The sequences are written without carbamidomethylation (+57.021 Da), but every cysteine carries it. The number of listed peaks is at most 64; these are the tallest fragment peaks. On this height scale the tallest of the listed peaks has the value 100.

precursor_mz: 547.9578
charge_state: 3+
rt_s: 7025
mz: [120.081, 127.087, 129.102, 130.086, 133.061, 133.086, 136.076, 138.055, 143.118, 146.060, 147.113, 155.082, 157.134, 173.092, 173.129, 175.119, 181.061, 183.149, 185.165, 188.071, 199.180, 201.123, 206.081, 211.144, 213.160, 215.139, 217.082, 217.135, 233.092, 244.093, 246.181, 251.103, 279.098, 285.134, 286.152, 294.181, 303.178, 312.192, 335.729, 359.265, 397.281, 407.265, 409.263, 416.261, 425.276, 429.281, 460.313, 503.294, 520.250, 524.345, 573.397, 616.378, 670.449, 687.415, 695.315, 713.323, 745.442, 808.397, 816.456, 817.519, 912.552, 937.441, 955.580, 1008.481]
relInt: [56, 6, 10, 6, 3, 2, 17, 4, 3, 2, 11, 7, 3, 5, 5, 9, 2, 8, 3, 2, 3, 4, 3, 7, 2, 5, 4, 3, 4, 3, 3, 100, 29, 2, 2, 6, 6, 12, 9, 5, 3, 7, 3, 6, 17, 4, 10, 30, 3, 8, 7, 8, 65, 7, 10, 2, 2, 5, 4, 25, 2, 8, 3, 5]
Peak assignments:
y(1) +R: 175.119
y(2) +Q: 303.178
y(3) +L: 416.261
y(4) +S: 503.294
y(5) +L: 616.378
y(6) +A: 687.415
y(7) +E: 816.456
b(6): 713.323
y(2)-17: 286.152
b(6)-18: 695.315
b(7)-18: 808.397
b(8)-18: 937.441
b(9)-18: 1008.481
a(2): 173.092
imm. F: 120.081
Suggested sequence: EAVEHFLEALSLQR [very high, 99%]
Modifications: none
Source protein: Peroxisomal targeting signal 1 receptor (pex5, A0A8C4E611)
Looks chimeric with: DYFPITLVK, charge 2, m/z 548.31; its peaks: y(1) 147.113, y(2) 246.181, b(2) 279.098, y(3) 359.265, y(4) 460.313, y(5) 573.397, y(6) 670.449, y(7) 817.519

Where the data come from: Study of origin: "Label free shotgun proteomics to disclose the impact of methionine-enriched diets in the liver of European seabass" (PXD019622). Sample source (organism): Dicentrarchus labrax. The sample: material: liver; time: 85 days of feeding. Digestion was done with trypsin. Instrument: Q Exactive.